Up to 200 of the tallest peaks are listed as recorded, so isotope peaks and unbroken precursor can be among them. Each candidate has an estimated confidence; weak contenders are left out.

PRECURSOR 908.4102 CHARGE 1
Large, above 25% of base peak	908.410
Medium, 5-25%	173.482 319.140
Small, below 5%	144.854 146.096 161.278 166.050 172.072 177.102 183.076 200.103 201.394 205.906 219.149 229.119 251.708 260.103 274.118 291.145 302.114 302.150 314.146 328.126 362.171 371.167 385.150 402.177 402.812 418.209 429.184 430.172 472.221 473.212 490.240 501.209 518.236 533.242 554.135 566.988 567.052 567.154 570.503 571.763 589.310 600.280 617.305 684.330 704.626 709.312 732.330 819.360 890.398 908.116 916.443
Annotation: b2 (200.103), b3 (314.146), internal NGF (319.140), internal FVD (362.171), b4 (371.167), internal NGFV (418.209), a5 (490.240), b5-NH3 (501.209), b5 (518.236), a6 (589.310), b6-NH3 (600.280), b6 (617.305), y7 (709.312), b7 (732.330), b8 (819.360), p-H2O (890.398), p (908.410)
Putative peptide: AQNGFVDSA
Confidence: 99%
Alternative assignments: none
Chemical formula: C38H57N11O15 | Mass error: -0.7 ppm | Bond coverage: 7 of 8 | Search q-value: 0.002 | Precursor neutral mass: 907.403 Da

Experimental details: Taxon: Homo sapiens. Recorded for this sample: run type: fraction series; strain: SK-N-MC expressing HLA-A*02:01; material: cells; health: Ewing sarcoma; treatment: untreated; extract: HLA class I peptides (bb7.2 immunoprecipitation); fraction: 1. No protease was added before measurement. For these measurements the instrument was Orbitrap Fusion.